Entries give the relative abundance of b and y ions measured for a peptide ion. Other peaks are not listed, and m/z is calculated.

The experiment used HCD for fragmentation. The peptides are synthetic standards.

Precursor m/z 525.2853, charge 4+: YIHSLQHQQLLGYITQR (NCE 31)
175.119 102 y1
202.616 49 y3++
259.158 62 y4++
277.155 32 b2
303.178 118 y2
340.690 12 y5++
379.193 17 b9+++
404.225 999 y3
414.214 95 b3
440.227 14 b7++
454.582 6 b11+++
501.246 21 b4
504.257 117 b8++
517.309 421 y4
568.286 846 b9++
599.321 6 b15+++
614.330 20 b5
624.828 521 b10++
680.373 72 y5
681.370 179 b11++
709.881 593 b12++
737.394 290 y6
742.388 25 b6
791.412 105 b13++
850.478 24 y7
879.447 29 b7
1007.506 21 b8
1135.564 20 b9
1248.648 7 b10
1418.754 13 b12

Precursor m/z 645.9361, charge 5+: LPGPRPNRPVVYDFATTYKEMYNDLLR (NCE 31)
175.119 138 y1
211.144 92 b2
268.166 15 b3
288.203 145 y2
401.287 247 y3
444.762 21 b8++
487.937 69 b13+++
516.314 196 y4
591.303 214 y9++
592.357 34 b11++
594.321 43 b16+++
630.357 285 y5
672.834 145 y10++
723.358 167 y11++
731.402 999 b13++
732.415 367 b7
768.071 56 b20+++
773.882 311 y12++
793.420 213 y6
804.936 397 b14++
809.401 129 y13++
811.751 35 b21+++
840.454 234 b15++
924.461 190 y7
1023.034 42 b18++
1053.503 235 y8
1181.598 60 y9
1344.662 27 y10

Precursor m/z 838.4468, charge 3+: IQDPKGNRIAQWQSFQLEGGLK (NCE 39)
147.113 999 y1
242.150 433 b2
260.197 303 y2
317.218 330 y3
357.177 451 b3
374.240 942 y4
503.282 424 y5
616.366 449 y6
744.425 106 y7
768.408 144 b13++
885.458 92 b15++
891.493 178 y8
966.508 148 y17++
978.525 323 y9
1070.550 201 b18++
1079.082 398 y19++

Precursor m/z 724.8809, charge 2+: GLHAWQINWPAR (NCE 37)
171.113 20 b2
175.119 250 y1
246.156 11 y2
308.172 996 b3
343.209 276 y3
379.209 303 b4
529.288 163 y4
565.288 47 b5
639.828 42 y10++
643.331 223 y5
693.347 62 b6
756.415 273 y6
884.474 463 y7
920.474 19 b8
1070.553 999 y8
1141.590 999 y9
1278.649 64 y10

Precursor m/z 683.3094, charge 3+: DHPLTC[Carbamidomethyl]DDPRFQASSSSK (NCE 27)
147.113 11 y1
234.145 15 y2
253.093 334 b2
321.177 6 y3
350.146 9 b3
408.209 5 y4
463.230 17 b4
495.241 7 y5
547.783 999 y10++
564.278 9 b5
566.278 5 y6
605.297 4 y11++
662.810 2 y12++
724.308 4 b6
742.825 9 y13++
793.349 37 y14++
839.335 20 b7
849.891 23 y15++
864.376 4 b15++
898.418 432 y16++
907.892 3 b16++
951.408 3 b17++
954.362 223 b8
1094.559 66 y10
1209.586 5 y11
1585.691 2 y14

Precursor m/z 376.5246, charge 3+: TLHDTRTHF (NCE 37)
166.086 588 y1
215.139 76 b2
303.145 419 y2
331.174 240 y5++
388.688 95 y6++
404.193 128 y3
457.217 402 y7++
467.225 104 b4
560.294 62 y4
661.342 973 y5
724.374 40 b6
776.369 999 y6